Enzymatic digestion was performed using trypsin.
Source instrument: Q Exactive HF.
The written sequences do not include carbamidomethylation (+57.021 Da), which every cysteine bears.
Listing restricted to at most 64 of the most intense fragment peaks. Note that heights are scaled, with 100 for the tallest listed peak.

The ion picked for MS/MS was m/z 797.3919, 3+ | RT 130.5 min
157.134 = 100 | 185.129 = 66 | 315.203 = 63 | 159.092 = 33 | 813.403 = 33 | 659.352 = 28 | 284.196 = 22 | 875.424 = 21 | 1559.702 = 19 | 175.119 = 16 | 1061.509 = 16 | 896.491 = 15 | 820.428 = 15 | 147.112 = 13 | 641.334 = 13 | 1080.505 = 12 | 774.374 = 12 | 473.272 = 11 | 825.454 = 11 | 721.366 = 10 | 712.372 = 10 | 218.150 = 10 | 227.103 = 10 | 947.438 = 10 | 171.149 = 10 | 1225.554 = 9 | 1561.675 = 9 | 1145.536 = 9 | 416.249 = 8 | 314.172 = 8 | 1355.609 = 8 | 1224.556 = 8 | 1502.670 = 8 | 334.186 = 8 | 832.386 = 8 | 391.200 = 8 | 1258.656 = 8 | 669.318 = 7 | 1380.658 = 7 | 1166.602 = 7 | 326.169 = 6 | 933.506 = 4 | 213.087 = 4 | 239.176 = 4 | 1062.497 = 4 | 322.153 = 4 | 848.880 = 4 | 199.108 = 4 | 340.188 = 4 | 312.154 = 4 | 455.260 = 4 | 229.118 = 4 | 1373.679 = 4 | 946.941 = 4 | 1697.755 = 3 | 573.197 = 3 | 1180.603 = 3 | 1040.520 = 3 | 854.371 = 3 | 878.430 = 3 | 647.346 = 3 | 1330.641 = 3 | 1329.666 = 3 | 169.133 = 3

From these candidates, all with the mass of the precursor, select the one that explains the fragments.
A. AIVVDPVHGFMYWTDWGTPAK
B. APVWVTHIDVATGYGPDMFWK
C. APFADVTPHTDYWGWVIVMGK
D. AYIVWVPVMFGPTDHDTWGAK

AIVVDPVHGFMYWTDWGTPAK, choice A. Matched ions (b and y): 19 for A, 1 for B, 1 for C and 2 for D.

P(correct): 99%
Peaks accounted for: y1 = 147.112; a2 = 157.134; imm W = 159.092; b2 = 185.129; int TP = 199.108; int DP = 213.087; y2 = 218.150; b3 = 284.196; int VDP = 312.154; int VVD = 314.172; y3 = 315.203; int PVH = 334.186; y4 = 416.249; y5-H2O = 455.260; y5 = 473.272; y6-H2O = 641.334; y6 = 659.352; int PVHGFM = 669.318; y7 = 774.374; y14++ = 848.880; y8 = 875.424; y16++ = 946.941; y9 = 1061.509; b11 = 1166.602; y10 = 1224.556; y10 isotope = 1225.554; b12 = 1329.666; y11 = 1355.609; y12 = 1502.670; y13 = 1559.702